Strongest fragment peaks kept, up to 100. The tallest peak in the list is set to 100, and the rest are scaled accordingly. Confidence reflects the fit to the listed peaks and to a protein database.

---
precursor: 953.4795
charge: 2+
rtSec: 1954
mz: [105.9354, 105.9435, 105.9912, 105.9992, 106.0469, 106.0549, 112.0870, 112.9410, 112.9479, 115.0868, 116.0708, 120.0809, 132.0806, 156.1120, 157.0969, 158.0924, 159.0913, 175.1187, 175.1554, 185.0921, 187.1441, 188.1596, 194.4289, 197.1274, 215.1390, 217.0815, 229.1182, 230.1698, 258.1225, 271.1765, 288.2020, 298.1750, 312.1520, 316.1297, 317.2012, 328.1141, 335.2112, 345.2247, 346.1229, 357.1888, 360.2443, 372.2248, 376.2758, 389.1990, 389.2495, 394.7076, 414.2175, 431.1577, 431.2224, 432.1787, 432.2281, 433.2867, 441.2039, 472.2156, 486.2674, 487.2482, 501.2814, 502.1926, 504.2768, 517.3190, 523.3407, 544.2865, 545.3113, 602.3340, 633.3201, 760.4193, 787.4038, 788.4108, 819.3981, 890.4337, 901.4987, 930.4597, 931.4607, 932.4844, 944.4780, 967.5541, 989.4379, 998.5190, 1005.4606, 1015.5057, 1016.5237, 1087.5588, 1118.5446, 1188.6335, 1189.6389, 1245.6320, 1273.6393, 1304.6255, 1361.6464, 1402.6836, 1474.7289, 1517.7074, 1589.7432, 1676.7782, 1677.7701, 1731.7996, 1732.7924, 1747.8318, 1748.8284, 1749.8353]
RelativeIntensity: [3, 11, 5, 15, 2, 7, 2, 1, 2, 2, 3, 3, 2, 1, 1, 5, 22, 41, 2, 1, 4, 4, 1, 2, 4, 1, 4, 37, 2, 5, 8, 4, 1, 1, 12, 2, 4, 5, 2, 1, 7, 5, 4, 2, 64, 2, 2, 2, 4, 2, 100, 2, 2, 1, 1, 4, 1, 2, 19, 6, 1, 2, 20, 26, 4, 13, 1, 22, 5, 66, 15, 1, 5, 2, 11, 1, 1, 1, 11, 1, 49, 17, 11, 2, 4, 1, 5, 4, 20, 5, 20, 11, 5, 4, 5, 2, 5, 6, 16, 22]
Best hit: [+229.1629]-SDIGWLDAWEDTLR
Estimated confidence: near certain
Molecular formula: C83[13C]4H129N20[15N]O27 | Calculated monoisotopic mass: 1904.9471 Da | Error: -1.4 ppm | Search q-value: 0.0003 | Precursor neutral mass: 1904.944 Da | Residues the ladder does not order: none
Explained peaks: {"112.0870": "Imm-R-NH3", "158.0924": "y1-NH3", "159.0913": "Imm-W", "175.1187": "y1", "187.1441": "TL-CO internal", "197.1274": "TL-H2O internal", "215.1390": "TL internal", "217.0815": "DT internal", "229.1182": "DI internal", "230.1698": "whole tag", "258.1225": "AW internal", "271.1765": "y2-NH3", "288.2020": "y2", "316.1297": "WE internal", "317.2012": "b1", "328.1141": "EDT-H2O internal", "346.1229": "EDT internal", "357.1888": "IGW internal", "372.2248": "y3-NH3", "389.2495": "y3", "414.2175": "b2-H2O", "431.1577": "WED internal", "432.2281": "b2", "472.2156": "DIGW internal", "486.2674": "y4-H2O", "487.2482": "y4-NH3", "502.1926": "DAWE internal", "504.2768": "y4", "517.3190": "a3", "545.3113": "b3", "602.3340": "b4", "633.3201": "y5", "760.4193": "a5", "788.4108": "b5", "819.3981": "y6", "890.4337": "y7", "901.4987": "b6", "944.4780": "precursor-H2O^2+", "998.5190": "b7-H2O", "1005.4606": "y8", "1016.5237": "b7", "1087.5588": "b8", "1118.5446": "y9", "1273.6393": "b9", "1304.6255": "y10", "1361.6464": "y11", "1402.6836": "b10", "1474.7289": "y12", "1517.7074": "b11", "1589.7432": "y13"}

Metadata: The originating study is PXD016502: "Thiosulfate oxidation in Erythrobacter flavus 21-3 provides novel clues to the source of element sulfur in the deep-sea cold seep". The analysed material came from Qipengyuania flava. Cells lysed in 8 M urea with sonication, reduced, alkylated and digested with trypsin; TMT labelled; high-pH reversed-phase fractionation into 18 fractions; nanoLC-MS/MS on a Q Exactive Plus with an EASY-nLC 1000. Conditions of this sample: strain: 21-3; genome: CP032228; material: cells; genotype: wild type; medium: 2216E marine broth in artificial seawater. The digestion used trypsin. Tandem mass spectra were obtained on Q Exactive Plus by means of HCD fragmentation.